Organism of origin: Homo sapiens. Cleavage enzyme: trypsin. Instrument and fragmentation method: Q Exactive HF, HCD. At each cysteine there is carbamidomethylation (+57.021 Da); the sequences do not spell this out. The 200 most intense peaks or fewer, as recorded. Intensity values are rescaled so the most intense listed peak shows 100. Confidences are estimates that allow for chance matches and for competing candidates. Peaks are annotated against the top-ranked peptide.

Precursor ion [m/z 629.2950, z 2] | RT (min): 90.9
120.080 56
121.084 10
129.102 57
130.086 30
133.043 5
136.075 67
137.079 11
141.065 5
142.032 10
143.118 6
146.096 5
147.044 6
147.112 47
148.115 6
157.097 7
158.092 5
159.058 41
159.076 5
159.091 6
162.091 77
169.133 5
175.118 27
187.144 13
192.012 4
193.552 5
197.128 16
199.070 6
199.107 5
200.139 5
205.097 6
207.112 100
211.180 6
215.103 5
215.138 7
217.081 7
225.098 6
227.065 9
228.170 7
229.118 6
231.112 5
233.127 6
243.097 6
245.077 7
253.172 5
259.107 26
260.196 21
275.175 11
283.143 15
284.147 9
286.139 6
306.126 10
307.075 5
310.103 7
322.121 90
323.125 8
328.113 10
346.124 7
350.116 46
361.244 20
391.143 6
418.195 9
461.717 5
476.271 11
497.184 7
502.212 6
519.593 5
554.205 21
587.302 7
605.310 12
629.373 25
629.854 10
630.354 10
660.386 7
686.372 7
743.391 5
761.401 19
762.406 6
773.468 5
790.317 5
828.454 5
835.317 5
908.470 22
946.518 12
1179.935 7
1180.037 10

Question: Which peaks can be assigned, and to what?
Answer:
ion	m/z
y1 +K	147.112
y2 +L	260.196
y3 +T	361.244
y4 +D	476.271
y5 +E	605.310
y7 +GV	761.401
y8 +F	908.470
b2 +[Delta:H(2)C(2)]-YC	350.116
b3 +F	497.184
b4 +G	554.205
y1-H2O	129.102
y1-NH3	130.086
y5-H2O	587.302
y6-H2O	686.372
y7-H2O	743.391
a1	162.091
a2	322.121
int GV	157.097
int TL-CO	187.144
int TL-H2O	197.128
int DT-H2O	199.070
int FG	205.097
int TL	215.138
int DT	217.081
int ED-H2O	227.065
int VE	229.118
int ED	245.077
int GVE	286.139
int EDT-H2O	328.113
int EDT	346.124
imm(F)	120.080
imm(C(cam))	133.043
imm(Y)	136.075
imm(F) M+1	121.084
imm(Y) M+1	137.079
y1 M+1	148.115
a2 M+1	323.125
y7 M+1	762.406

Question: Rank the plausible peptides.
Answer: {"[Delta:H(2)C(2)]-YCFGVEDTLK": 0.90}

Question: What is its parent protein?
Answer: Eukaryotic peptide chain release factor subunit 1 (ETF1, P62495), residues 301 to 310.

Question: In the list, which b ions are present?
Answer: b2, b3 and b4.

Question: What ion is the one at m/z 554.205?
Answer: The ion b4 gives the peak at m/z 554.205; it corresponds to the first 4 residues (YCFG), charge 1+.

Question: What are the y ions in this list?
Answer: y1, y2, y3, y4, y5, y7 and y8.